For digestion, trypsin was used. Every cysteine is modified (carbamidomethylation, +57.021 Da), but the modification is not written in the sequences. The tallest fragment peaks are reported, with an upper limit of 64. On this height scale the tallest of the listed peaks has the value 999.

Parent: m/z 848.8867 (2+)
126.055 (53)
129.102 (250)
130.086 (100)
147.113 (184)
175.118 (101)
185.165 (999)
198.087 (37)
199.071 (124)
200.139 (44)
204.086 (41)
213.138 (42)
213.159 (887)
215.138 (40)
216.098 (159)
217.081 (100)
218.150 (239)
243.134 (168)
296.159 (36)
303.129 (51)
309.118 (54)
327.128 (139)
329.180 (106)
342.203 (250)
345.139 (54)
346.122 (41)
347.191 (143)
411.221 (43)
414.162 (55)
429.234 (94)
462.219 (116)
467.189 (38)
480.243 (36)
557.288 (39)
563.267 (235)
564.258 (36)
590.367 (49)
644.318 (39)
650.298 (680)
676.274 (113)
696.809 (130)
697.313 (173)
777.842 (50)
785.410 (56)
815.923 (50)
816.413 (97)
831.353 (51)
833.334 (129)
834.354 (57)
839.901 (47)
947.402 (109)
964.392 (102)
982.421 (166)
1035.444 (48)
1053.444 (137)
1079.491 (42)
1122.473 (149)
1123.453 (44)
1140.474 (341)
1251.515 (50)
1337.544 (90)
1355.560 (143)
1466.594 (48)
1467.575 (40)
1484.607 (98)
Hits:
  VLESQSANW[Dioxidation]STDEAK [90%]
PTMs: dioxidation on W9
Chemical formula: C70H109N19O30
Theoretical neutral mass: 1695.7588 Da
Precursor mass error: +0.0 ppm
Explained intensity: 81%
Backbone bonds with an ion: 12 of 14
Measured neutral mass: 1695.759 Da
Residues the ladder does not order: V1-L2, N8-W9
Assigned peaks: 129.102: y1-H2O, 130.086: y1-NH3, 147.113: y1, 185.165: a2, 198.087: internal-SQ-H2O, 199.071: internal-ES-H2O, 200.139: y2-H2O, 213.159: b2, 215.138: internal-LE-CO, 216.098: internal-SQ, 217.081: internal-ES, 218.150: y2, 243.134: internal-LE, 303.129: internal-SQS, 327.128: internal-ESQ-H2O, 329.180: y3-H2O, 342.203: b3, 345.139: internal-ESQ, 346.122: internal-TDE, 347.191: y3, 411.221: b4-H2O, 429.234: b4, 462.219: y4, 557.288: b5, 563.267: y5, 644.318: b6, 650.298: y6, 964.392: y8-H2O, 982.421: y8, 1035.444: y9-H2O, 1053.444: y9, 1122.473: y10-H2O, 1123.453: y10-NH3, 1140.474: y10, 1251.515: y11-NH3, 1337.544: y12-H2O, 1355.560: y12, 1466.594: y13-H2O, 1467.575: y13-NH3, 1484.607: y13